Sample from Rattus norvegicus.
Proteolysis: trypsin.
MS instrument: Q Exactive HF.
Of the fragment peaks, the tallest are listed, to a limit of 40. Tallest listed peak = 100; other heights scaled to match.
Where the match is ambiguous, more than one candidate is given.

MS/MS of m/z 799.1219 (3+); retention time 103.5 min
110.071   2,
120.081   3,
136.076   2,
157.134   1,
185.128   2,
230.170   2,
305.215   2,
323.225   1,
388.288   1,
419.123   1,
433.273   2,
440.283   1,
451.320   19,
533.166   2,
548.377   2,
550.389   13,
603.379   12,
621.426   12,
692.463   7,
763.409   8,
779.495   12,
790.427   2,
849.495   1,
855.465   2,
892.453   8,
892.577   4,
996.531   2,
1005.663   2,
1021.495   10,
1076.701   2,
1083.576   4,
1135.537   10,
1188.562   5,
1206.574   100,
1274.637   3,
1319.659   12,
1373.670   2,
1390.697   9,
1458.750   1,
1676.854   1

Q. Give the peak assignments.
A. 157.134 -> int AI-CO; 185.128 -> int AI; 305.215 -> intact tag; 419.123 -> int C(cam)EE; 433.273 -> b1; 451.320 -> y1; 533.166 -> int C(cam)EEN; 550.389 -> y2; 603.379 -> b3; 621.426 -> y3; 692.463 -> y4; 763.409 -> b4; 779.495 -> y5; 892.453 -> b5; 892.577 -> y6; 1005.663 -> y7; 1021.495 -> b6; 1076.701 -> y8; 1135.537 -> b7; 1188.562 -> b8-H2O; 1206.574 -> b8; 1319.659 -> b9; 1373.670 -> b10-NH3; 1390.697 -> b10

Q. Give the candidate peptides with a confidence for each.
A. (tmtpro)-QGIC(cam)EENAIALLSAAVK(tmtpro)
Certainty: almost certain

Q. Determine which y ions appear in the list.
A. y1, y2, y3, y4, y5, y6, y7 and y8.

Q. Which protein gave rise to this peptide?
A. RCC1 and BTB domain-containing protein 2 (Rcbtb2, Q6P798), residues 485 to 501.

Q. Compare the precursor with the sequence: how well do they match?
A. That is an error of 0.0 ppm, since the calculated m/z is 799.1219.

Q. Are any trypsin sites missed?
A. No site was missed.